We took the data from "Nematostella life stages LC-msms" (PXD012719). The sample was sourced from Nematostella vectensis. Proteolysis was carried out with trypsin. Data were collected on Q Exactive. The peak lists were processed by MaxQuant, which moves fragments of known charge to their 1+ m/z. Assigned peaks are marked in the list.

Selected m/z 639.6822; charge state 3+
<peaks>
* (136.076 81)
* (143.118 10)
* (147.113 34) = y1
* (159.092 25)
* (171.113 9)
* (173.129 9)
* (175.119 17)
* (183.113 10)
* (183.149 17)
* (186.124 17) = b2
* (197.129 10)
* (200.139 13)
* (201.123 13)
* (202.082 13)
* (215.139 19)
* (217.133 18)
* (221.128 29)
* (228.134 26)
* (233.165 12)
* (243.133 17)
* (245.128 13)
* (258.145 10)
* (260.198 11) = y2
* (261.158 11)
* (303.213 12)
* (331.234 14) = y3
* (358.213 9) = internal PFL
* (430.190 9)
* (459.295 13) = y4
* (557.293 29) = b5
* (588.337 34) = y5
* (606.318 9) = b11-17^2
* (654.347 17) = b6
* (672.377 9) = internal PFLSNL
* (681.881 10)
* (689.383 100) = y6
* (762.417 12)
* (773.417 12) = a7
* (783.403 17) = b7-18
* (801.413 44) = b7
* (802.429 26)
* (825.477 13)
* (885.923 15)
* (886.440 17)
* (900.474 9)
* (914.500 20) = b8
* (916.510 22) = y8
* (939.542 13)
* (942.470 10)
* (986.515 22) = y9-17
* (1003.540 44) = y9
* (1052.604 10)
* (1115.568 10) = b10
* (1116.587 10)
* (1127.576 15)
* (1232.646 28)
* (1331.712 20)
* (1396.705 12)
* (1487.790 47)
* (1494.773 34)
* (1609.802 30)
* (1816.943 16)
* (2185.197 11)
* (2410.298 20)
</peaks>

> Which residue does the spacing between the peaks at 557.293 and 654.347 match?
The spacing of 97.054 matches proline (P), whose residue mass is 97.053.

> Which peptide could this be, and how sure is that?
- GKIEEPFLSNLTEQALK (confident)

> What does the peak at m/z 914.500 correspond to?
Assignment for m/z 914.500: b8, i.e. the first 8 residues (GKIEEPFL), charge 1+.

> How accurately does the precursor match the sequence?
The mass error is -0.4 ppm, as the calculated m/z is 639.6824.

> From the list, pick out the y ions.
y1, y2, y3, y4, y5, y6, y8 and y9.

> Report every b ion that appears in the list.
b2, b5, b6, b7, b8 and b10.